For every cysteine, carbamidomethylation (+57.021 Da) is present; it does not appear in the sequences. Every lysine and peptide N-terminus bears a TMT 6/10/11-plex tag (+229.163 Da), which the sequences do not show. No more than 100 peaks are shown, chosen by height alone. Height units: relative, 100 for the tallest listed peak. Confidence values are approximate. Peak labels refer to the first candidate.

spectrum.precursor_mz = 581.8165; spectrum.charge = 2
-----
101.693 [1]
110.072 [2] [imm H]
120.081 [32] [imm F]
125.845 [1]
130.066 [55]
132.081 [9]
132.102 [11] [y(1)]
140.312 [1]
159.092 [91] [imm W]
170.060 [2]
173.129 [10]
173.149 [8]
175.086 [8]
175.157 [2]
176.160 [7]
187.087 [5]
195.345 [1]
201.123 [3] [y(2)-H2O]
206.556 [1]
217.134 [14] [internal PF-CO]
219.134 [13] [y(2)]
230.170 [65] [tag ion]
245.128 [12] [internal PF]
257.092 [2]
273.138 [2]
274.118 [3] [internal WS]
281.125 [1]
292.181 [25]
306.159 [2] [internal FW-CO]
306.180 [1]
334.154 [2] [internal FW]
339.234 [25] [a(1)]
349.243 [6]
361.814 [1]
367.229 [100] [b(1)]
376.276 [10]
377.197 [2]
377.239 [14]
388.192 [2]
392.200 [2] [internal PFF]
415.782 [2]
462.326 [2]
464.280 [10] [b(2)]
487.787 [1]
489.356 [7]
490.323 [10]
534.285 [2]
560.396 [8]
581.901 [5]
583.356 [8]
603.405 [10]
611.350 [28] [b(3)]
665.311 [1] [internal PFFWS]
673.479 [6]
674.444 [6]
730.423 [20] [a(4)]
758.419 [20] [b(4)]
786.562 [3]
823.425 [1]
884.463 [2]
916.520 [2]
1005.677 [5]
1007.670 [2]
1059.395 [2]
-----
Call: HPFFWSL (confidence 98%)
Mods: only the fixed ones; Formula: C57[13C]4H80N11[15N]O11; Calculated monoisotopic mass: 1161.6174 Da; Precursor error: +0.9 ppm; Bond coverage: 6 of 6; Source protein: Serine/threonine-protein kinase/endoribonuclease IRE1 (ERN1, O75460); Position in protein: 829-835; Protein's organism: Homo sapiens; Precursor neutral mass: 1161.618 Da; Residues the ladder does not order: none

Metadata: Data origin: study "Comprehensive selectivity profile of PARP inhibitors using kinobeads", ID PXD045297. The sample derives from Homo sapiens. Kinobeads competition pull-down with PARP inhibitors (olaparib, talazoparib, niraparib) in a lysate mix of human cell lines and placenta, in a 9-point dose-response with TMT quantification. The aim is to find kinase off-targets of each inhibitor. Conditions of this sample: material: lysate mix of HEK293, K-562, HepG2 cells and placenta; method: kinobeads pull-down, TMT labelled. Digestion enzyme: trypsin.